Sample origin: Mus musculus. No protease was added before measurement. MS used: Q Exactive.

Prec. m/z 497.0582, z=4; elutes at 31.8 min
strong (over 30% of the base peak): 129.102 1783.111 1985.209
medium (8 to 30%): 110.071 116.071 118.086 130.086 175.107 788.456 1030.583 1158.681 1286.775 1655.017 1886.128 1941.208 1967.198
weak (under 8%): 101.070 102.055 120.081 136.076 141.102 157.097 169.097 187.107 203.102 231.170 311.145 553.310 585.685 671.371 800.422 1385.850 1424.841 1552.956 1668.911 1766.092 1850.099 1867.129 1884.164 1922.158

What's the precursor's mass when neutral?
It is 1984.204 Da, since (m/z − 1.00728) × 4 gives that value.

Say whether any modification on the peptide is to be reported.
Nope.

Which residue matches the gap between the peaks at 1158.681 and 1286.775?
The gap equals 128.094 and corresponds to lysine (K), which has a residue mass of 128.095.

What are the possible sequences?
TTKAVVVKKIETRDGKLV
Match confidence: 99%

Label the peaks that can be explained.
102.055: immonium E
118.086: y1
157.097: b3-18(2+)
175.107: a2
203.102: b2
231.170: y2
585.685: b16(3+)
788.456: y7
1030.583: y9
1158.681: y10
1286.775: y11
1385.850: y12
1655.017: y15
1766.092: y16-17
1783.111: y16
1850.099: b17-18
1867.129: y17-17
1884.164: y17
1985.209: p

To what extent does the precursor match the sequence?
Theoretical m/z 497.0584; mass error -0.4 ppm.

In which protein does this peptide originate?
Keratin, type II cytoskeletal 8 (Krt8, P11679), residues 464 to 481.

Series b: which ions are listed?
b2 and b16.

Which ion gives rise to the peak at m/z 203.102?
m/z 203.102 corresponds to b2, i.e. the first 2 residues (TT), charge 1+.